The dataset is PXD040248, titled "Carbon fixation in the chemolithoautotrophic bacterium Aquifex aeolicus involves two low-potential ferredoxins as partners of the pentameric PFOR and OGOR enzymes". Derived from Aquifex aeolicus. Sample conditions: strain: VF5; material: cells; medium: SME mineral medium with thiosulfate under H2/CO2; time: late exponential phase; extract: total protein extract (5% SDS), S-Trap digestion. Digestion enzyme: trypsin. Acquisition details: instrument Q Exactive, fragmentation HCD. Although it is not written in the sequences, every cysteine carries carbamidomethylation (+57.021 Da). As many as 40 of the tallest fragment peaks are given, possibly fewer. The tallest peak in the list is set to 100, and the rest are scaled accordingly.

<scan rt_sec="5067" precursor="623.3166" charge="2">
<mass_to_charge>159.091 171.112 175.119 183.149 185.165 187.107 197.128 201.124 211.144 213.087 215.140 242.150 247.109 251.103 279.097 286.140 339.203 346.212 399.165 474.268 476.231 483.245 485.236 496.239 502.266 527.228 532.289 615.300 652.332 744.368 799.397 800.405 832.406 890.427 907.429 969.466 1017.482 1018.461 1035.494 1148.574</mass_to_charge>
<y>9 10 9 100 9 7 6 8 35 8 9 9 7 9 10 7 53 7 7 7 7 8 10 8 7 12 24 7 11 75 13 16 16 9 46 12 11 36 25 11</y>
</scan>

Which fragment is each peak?
y_3 +QAK at 346.21, y_4 +W at 532.29, y_6 +PD at 744.37, y_7 +Y at 907.43, y_8 +Q at 1035.49, y_9 +I at 1148.57, b_2 +PI at 211.14, b_3 +Q at 339.20, b_4 +Y at 502.27, y_2-NH3 at 201.12, y_8-H2O at 1017.48, y_8-NH3 at 1018.46, b_4-NH3 at 485.24, a_2 at 183.15, a_4 at 474.27, int. PD at 213.09, int. IQ at 242.15, int. PDW at 399.17, int. PDWQ at 527.23, imm W at 159.09

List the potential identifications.
PIQYPDWQAK (confidence 0.99)

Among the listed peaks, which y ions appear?
y3, y4, y6, y7, y8 and y9.

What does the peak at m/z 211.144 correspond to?
m/z 211.144: b_2, the first 2 residues (PI), charge 1+.

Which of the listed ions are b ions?
b2, b3 and b4.